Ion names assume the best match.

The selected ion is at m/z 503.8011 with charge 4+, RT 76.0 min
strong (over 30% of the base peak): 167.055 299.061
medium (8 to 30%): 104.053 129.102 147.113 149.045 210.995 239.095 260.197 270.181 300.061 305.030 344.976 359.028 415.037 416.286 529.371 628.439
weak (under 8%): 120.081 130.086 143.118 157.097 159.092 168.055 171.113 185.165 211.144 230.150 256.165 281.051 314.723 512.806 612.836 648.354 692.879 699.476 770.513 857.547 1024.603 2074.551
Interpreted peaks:
- y(1), 147.11
- y(2), 260.20
- y(4), 416.29
- y(5), 529.37
- y(6), 628.44
- y(6) 2+, 314.72
- y(7), 699.48
- y(8), 770.51
- y(9), 857.55
- b(2), 157.10
- b(3), 256.17
- b(10), 1024.60
- b(10) 2+, 512.81
- b(14) 2+, 692.88
- y(1)-NH3, 130.09
- b(12)-H2O 2+, 612.84
- b(13)-H2O 2+, 648.35
- a(2), 129.10
- int(GVL), 270.18
- imm(M), 104.05
Matches: {"VGVLTKPSLEMSAAVLGVLK": "99%"}
Formula: C91H162N22O26S
Bond coverage: 11 of 19
Measured neutral mass: 2011.175 Da
Residues whose order the peaks leave open: V1-G2, L4-E10, G17-V18

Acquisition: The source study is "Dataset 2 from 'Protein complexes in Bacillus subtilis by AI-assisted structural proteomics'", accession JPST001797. The sample comes from Bacillus subtilis subsp. subtilis str. 168. Recorded for this sample: strain: 168; material: cell debris (insoluble fraction); treatment: in-cell crosslinking with DSSO; fraction: SCX 3, SEC 7. Digestion: trypsin. Spectrometer: Q Exactive HF.